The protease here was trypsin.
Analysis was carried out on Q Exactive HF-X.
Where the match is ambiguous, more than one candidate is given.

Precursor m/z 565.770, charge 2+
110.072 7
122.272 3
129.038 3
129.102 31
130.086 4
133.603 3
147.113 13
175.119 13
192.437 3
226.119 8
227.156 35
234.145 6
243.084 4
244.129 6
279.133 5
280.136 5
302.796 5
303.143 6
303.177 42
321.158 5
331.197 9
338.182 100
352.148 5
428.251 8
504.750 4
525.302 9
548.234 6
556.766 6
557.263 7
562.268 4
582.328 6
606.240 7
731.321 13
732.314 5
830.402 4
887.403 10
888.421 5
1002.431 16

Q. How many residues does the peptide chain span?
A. The peptide is 11 residues long.

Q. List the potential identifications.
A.
1. KDGVC(+45.99)GPPPSK	0.99

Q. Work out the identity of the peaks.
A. y1-H2O at 129.102, y1-NH3 at 130.086, y1 at 147.113, b2-H2O at 226.119, y2 at 234.145, b2 at 244.129, y3 at 331.197, b7^2 at 352.148, y4 at 428.251, y5 at 525.302, p-H2O^2 at 556.766, p-NH3^2 at 557.263, y6 at 582.328, b6 at 606.240, y7 at 731.321, y9 at 887.403, y10 at 1002.431

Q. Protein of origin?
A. RNA cytosine C(5)-methyltransferase NSUN2 (NSUN2, Q08J23), residues 498 to 508.

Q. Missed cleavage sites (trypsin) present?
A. The sequence shows 1: after K1.

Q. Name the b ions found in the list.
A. b2, b6 and b7.